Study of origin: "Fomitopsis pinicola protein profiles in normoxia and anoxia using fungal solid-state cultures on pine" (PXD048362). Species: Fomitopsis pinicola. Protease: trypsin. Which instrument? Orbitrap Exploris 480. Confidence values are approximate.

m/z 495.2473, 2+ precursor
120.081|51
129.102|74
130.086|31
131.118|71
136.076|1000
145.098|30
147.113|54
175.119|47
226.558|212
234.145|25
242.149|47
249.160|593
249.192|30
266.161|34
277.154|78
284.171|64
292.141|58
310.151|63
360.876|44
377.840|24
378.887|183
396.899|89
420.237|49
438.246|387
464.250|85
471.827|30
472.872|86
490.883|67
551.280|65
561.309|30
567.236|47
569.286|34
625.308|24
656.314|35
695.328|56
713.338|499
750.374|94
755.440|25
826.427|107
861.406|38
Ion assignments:
* 129.102 = y1-H2O
* 130.086 = y1-NH3
* 136.076 = immonium Y
* 147.113 = y1
* 249.160 = a2
* 266.161 = y2-H2O
* 277.154 = b2
* 284.171 = y2
* 292.141 = PGH internal
* 420.237 = y4-H2O
* 438.246 = y4
* 569.286 = y5
* 656.314 = y6
* 695.328 = y7-H2O
* 713.338 = y7
* 826.427 = y8
Rank 1: YLGSMPGHK
Certainty: 0.99
Alternative assignments: none close
Modified residues: none; Chemical formula: C44H68N12O12S; Calculated monoisotopic mass: 988.4800 Da; Precursor error: +0.0 ppm; Share of listed intensity explained: 68%; Bond coverage: 7 of 8; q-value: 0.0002; Protein match: Uncharacterized protein (FOMPIDRAFT_1045684, S8FV45); Protein positions: 6-14; Observed mass: 988.480 Da